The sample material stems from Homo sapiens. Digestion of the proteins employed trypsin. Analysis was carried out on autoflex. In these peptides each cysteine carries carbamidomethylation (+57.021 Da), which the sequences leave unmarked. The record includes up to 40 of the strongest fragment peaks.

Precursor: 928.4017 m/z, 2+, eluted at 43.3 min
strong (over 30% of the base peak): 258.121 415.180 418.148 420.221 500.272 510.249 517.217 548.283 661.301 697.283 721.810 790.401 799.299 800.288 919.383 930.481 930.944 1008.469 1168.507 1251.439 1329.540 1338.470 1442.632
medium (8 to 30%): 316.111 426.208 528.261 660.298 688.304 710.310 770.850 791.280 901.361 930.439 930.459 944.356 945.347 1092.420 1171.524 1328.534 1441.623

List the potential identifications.
* EDAVLCCSMELQSTGR [confident, 99%]

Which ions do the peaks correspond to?
420.22 y4, 1168.51 y10, 548.28 y5, 790.40 y7, 1008.47 y9, 1329.54 y11 M+1, 510.25 b5-18, 1442.63 y12 M+1, 919.38 prec-18^2, 415.18 b4, 500.27 a5, 1441.62 y12, 1328.53 y11, 688.30 b6, 316.11 b3, 528.26 b5, 660.30 a6, 770.85 y13^2

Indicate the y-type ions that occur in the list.
y4, y5, y7, y9, y10, y11, y12 and y13.

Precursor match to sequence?
Theoretical m/z 928.4028; mass error -1.2 ppm.

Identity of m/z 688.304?
m/z 688.304 corresponds to b6, i.e. the first 6 residues (EDAVLC), charge 1+.

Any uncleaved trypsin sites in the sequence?
It has none.